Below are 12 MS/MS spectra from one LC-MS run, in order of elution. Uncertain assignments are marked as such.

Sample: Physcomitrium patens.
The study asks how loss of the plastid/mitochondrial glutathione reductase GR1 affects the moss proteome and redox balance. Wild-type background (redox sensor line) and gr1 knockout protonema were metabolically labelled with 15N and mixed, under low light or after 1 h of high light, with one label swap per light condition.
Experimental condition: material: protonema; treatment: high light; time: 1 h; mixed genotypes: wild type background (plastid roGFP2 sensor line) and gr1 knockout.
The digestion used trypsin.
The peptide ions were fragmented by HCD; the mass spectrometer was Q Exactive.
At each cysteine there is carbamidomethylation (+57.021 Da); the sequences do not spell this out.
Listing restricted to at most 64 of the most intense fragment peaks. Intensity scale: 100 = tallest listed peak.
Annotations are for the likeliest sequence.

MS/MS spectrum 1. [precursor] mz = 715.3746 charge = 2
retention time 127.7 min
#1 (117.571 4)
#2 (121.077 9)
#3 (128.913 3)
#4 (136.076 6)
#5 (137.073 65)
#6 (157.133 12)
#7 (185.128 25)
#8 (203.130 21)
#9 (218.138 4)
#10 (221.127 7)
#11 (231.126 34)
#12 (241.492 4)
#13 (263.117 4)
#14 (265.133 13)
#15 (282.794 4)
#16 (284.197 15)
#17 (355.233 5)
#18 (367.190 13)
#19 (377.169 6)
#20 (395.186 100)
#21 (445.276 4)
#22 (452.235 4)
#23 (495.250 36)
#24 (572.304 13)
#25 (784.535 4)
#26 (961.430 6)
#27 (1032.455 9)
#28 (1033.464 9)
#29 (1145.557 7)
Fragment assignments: 157.133 [a2], 185.128 [b2], 284.197 [b3], 572.304 [y6], 961.430 [y9], 1145.557 [y11]
ID: ALVLAMEEPAAEGK picked at isotope +1 (prob. 90%)

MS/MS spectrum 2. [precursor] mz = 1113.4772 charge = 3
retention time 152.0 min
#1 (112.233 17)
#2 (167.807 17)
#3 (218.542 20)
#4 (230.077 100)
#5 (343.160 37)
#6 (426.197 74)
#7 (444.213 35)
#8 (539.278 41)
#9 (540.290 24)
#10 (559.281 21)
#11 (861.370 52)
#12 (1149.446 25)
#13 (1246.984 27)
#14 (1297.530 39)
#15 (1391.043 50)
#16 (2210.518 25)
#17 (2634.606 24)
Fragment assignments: 230.077 [b2], 343.160 [b3], 426.197 [b4-H2O], 444.213 [b4], 539.278 [b5-H2O], 861.370 [y7], 1246.984 [y23 2+], 1297.530 [y24 2+]
ID: DNLTLWTSDLQDEGGDDQGKGDDMRPEEAE picked at isotope +2 (prob. 60%); alternatively anything else (prob. 40%)

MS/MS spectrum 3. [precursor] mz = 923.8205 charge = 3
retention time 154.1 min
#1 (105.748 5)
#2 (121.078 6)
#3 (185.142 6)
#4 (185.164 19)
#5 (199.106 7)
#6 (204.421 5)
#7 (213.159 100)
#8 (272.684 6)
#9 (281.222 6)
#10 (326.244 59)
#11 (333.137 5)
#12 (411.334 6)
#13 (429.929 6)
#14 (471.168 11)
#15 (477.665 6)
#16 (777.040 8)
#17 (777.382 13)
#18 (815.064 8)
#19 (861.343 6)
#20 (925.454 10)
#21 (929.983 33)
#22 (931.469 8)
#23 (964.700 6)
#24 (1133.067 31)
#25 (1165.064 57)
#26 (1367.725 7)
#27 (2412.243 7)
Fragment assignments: 185.164 [a2], 213.159 [b2], 326.244 [b3], 929.983 [y18 2+], 1133.067 [y22-CH4SO 2+], 1165.064 [y22 2+], 2412.243 [b24-H2O]
ID: VLLLPEEDPSATHIM[+15.9949]VATGTGIAPYR picked at isotope +2 (prob. 60%); alternatively anything else (prob. 40%)

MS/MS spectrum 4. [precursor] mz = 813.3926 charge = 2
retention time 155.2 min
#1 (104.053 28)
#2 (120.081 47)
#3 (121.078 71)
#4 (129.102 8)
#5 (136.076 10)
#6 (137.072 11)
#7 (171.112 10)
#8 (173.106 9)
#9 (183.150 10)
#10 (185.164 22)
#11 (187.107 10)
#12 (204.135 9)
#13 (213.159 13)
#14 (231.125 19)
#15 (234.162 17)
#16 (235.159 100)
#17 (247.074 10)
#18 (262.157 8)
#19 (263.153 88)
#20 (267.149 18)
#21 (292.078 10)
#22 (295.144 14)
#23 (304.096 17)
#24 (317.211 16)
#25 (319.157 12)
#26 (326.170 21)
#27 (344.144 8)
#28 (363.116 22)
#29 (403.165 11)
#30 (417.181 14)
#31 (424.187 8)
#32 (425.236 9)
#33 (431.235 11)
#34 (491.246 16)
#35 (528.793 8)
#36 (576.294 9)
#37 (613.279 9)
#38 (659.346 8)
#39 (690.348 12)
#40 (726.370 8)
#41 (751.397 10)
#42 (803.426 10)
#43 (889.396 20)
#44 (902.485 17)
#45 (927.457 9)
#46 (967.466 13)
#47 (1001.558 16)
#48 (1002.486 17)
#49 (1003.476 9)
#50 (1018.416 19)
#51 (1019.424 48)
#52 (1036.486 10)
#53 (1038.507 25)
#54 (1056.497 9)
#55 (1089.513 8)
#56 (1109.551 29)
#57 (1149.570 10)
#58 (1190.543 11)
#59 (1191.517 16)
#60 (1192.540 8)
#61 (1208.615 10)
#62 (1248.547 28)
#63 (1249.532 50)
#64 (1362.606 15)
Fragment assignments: 104.053 [M immonium], 120.081 [F immonium], 129.102 [y1-H2O], 171.112 [b2], 187.107 [y2-NH3], 204.135 [y2], 319.157 [y3], 417.181 [b4], 491.246 [y5], 751.397 [y7], 967.466 [y9], 1038.507 [y10], 1109.551 [y11], 1208.615 [y12]
ID: IGMDVAASEFLTADGK picked at isotope +1 (prob. 90%)

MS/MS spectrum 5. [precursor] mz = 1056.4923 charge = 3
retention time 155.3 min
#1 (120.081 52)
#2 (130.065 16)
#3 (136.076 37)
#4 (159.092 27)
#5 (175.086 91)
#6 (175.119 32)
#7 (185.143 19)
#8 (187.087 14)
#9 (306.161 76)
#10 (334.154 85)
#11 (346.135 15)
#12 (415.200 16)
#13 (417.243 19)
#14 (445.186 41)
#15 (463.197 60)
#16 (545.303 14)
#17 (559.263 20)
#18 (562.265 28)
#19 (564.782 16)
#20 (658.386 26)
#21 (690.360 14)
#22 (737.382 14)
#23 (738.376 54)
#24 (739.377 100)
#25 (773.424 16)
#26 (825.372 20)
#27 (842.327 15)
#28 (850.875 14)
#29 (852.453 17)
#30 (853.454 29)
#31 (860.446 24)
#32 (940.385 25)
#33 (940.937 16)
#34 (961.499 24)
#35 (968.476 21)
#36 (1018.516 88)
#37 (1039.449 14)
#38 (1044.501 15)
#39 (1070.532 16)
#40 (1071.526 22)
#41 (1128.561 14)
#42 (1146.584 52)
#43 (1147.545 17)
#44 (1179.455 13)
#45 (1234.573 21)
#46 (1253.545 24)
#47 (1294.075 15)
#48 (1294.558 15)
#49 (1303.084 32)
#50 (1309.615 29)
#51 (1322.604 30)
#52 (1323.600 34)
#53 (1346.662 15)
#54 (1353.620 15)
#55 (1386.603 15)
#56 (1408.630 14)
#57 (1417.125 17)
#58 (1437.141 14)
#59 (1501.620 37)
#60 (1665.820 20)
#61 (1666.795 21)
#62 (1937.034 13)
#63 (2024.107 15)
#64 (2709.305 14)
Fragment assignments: 120.081 [F immonium], 136.076 [Y immonium], 159.092 [W immonium], 175.119 [y1], 306.161 [a2], 334.154 [b2], 415.200 [internal-WEV], 417.243 [y3], 445.186 [b3-H2O], 463.197 [b3], 545.303 [y4], 562.265 [b4], 564.782 [y10-H2O 2+], 658.386 [y5], 773.424 [y6], 860.446 [y7], 961.499 [y8], 1018.516 [y9], 1044.501 [y19 2+], 1128.561 [y10-H2O], 1146.584 [y10], 1253.545 [y22 2+], 1294.075 [y23-H2O 2+], 1294.558 [y23-NH3 2+], 1303.084 [y23 2+], 1309.615 [y11], 1386.603 [b11], 1408.630 [y25-NH3 2+], 1417.125 [y25 2+], 1501.620 [b12], 1665.820 [y15]
ID: FWEVVCEEHGIDPTGTYQGTSDLQLER picked at isotope +1 (prob. 90%)

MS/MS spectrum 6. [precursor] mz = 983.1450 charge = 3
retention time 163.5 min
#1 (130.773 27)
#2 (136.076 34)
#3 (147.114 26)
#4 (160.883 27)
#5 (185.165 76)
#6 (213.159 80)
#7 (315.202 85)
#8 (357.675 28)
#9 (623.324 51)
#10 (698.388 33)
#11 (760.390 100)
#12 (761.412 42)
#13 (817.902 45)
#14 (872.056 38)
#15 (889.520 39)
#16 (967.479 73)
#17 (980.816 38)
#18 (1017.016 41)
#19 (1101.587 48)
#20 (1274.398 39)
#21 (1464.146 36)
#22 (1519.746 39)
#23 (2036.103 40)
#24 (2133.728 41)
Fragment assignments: 136.076 [Y immonium], 147.114 [y1], 185.165 [a2], 213.159 [b2], 315.202 [y3], 760.390 [y14 2+], 761.412 [y7], 817.902 [y15 2+], 889.520 [y8], 967.479 [y18 2+], 1017.016 [y19 2+], 1101.587 [y10]
ID: VLMDEYYVGEIDPSSFPDKPTFTPAK picked at isotope +1 (prob. 90%)

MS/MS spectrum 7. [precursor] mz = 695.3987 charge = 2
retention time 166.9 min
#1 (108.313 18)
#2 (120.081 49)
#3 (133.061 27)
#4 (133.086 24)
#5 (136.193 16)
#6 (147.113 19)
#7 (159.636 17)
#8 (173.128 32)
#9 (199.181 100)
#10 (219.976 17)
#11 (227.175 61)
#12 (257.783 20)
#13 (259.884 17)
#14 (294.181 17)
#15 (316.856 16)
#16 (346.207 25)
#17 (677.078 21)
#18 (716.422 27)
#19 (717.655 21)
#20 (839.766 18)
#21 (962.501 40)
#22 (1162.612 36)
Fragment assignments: 147.113 [y1], 199.181 [a2], 227.175 [b2], 346.207 [y4], 716.422 [y8], 962.501 [y10], 1162.612 [y12]
ID: LISLDMGSLIAGAK picked at isotope +1 (prob. 90%)

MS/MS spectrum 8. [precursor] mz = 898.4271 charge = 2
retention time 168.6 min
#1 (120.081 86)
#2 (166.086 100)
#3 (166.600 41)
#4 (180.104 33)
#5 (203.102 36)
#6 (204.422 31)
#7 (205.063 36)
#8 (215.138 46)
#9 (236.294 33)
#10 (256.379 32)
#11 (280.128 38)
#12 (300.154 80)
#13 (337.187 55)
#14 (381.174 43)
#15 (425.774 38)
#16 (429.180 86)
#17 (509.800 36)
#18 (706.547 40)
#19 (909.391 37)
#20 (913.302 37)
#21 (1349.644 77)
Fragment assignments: 120.081 [F immonium], 166.086 [y1], 205.063 [internal-GM[+15.9949]], 215.138 [a2], 280.128 [y3], 300.154 [b3], 381.174 [y4], 429.180 [b4-H2O], 1349.644 [y12]
ID: ELGM[+15.9949]PIVMHDYLTGGF (prob. 90%)

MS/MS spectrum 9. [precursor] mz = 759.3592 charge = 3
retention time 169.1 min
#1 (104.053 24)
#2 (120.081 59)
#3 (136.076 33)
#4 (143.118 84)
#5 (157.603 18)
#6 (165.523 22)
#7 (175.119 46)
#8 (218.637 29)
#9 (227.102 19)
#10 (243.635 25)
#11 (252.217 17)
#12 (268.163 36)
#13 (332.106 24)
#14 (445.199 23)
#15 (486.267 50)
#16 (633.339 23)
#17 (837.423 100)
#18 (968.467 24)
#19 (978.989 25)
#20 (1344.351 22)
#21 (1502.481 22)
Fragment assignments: 104.053 [M immonium], 120.081 [F immonium], 136.076 [Y immonium], 175.119 [y1], 227.102 [internal-PE], 243.635 [y4 2+], 268.163 [b3-H2O], 486.267 [y4], 633.339 [y5], 837.423 [y7], 968.467 [y8]
ID: ATIANMSPEYGATMGFFPVDR picked at isotope +1 (prob. 90%)

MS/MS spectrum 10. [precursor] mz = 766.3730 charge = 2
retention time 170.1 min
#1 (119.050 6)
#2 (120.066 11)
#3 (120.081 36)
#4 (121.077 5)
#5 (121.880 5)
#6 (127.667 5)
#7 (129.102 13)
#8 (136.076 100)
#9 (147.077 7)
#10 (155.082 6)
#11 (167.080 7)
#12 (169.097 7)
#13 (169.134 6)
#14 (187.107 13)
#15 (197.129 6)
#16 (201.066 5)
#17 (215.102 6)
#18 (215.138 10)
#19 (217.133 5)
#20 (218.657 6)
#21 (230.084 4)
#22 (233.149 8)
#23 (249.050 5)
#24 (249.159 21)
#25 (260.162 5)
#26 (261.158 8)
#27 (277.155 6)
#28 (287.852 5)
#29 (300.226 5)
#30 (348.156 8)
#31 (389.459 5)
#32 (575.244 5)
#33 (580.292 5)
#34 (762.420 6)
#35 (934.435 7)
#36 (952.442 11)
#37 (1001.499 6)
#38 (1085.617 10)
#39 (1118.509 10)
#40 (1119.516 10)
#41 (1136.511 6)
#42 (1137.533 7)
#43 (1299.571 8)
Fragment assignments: 120.066 [y1], 120.081 [F immonium], 136.076 [Y immonium], 155.082 [internal-GP], 215.138 [y2-H2O], 233.149 [y2], 249.159 [a2], 277.155 [b2], 348.156 [internal-PSY], 580.292 [y5], 934.435 [b9-H2O], 952.442 [b9], 1118.509 [b11-H2O], 1119.516 [b11-H2O M+1], 1136.511 [b11], 1299.571 [b12]
ID: YLGPFSGETPSYLT (prob. 70%); alternatively anything else (prob. 30%)

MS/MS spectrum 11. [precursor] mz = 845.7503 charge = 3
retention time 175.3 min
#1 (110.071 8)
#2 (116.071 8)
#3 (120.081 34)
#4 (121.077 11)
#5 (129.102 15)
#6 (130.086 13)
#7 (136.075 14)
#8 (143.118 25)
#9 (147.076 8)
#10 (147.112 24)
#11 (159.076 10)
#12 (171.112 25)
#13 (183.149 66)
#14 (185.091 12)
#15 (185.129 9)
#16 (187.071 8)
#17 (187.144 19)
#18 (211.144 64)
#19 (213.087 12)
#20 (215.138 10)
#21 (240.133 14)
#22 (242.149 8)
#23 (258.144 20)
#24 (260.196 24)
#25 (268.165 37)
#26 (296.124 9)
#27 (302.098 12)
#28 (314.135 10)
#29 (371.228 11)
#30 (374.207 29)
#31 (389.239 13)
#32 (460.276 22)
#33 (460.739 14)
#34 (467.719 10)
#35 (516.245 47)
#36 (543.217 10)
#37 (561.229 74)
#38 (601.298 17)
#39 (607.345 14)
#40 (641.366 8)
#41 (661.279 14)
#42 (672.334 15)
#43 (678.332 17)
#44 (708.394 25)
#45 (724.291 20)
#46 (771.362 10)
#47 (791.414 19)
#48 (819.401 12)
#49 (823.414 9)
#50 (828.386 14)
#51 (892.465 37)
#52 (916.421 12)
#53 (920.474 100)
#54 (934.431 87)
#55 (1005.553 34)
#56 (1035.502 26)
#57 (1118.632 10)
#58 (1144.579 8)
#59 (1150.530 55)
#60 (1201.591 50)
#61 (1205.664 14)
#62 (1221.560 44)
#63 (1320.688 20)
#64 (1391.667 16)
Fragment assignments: 120.081 [F immonium], 129.102 [y1-H2O], 130.086 [y1-NH3], 136.075 [Y immonium], 143.118 [internal-LG-CO], 147.112 [y1], 159.076 [internal-AD-CO], 171.112 [internal-LG], 183.149 [a2], 185.091 [internal-DP-CO], 185.129 [internal-LA], 187.071 [internal-AD], 211.144 [b2], 213.087 [internal-DP], 242.149 [internal-GLA], 260.196 [y2], 268.165 [internal-PLG], 296.124 [internal-PDT-H2O], 302.098 [internal-ADD], 314.135 [internal-PDT], 371.228 [y3-H2O], 374.207 [b3], 389.239 [y3], 460.276 [y4], 460.739 [y8 2+], 561.229 [internal-PGGSFD], 607.345 [y5], 661.279 [internal-PDTFAE], 672.334 [b7], 708.394 [y6], 819.401 [b8], 823.414 [y7], 916.421 [b9-H2O], 920.474 [y8], 934.431 [b9], 1035.502 [y9], 1150.530 [y10], 1201.591 [b12], 1221.560 [y11], 1391.667 [y13]
ID: PIYPGGSFDPLGLADDPDTFAELK (prob. 99%)

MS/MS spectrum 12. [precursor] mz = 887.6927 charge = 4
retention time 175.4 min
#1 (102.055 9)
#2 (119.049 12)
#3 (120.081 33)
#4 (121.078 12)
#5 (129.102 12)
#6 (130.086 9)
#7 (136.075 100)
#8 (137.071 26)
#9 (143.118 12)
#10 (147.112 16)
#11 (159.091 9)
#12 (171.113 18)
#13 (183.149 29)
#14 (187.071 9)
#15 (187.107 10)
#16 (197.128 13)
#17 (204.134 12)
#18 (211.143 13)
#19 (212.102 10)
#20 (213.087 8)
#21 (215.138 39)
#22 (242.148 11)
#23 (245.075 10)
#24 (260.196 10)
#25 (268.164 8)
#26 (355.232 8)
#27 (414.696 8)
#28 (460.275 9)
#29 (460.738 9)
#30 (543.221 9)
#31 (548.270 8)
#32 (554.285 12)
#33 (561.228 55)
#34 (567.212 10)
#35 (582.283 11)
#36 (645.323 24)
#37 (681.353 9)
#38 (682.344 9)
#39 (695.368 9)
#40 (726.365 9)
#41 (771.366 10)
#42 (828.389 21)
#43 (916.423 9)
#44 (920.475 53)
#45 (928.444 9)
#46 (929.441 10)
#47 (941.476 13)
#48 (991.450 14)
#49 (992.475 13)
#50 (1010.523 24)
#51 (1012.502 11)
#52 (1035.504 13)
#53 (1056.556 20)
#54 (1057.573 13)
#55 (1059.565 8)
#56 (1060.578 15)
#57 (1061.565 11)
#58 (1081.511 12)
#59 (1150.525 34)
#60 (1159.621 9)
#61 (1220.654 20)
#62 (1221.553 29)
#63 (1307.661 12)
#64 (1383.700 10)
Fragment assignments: 102.055 [E immonium], 120.081 [F immonium], 129.102 [y1-H2O], 130.086 [y1-NH3], 136.075 [Y immonium], 143.118 [a2], 147.112 [y1], 171.113 [b2], 183.149 [internal-PL-CO], 187.071 [internal-GE], 197.128 [internal-IT-H2O], 211.143 [internal-PL], 212.102 [internal-GGP], 213.087 [internal-DP], 215.138 [internal-IT], 242.148 [internal-GLA], 260.196 [y2], 268.164 [internal-GPL], 355.232 [internal-LGLA], 460.275 [y4], 460.738 [y8 2+], 561.228 [internal-PGGSFD], 681.353 [b8], 920.475 [y8], 1010.523 [b11], 1035.504 [y9], 1081.511 [y21 2+], 1150.525 [y10], 1220.654 [b13], 1221.553 [y11], 1383.700 [b14]
ID: VAGGPLGEITDPIYPGGSFDPLGLADDPDTFAELK picked at isotope +3 (prob. 90%)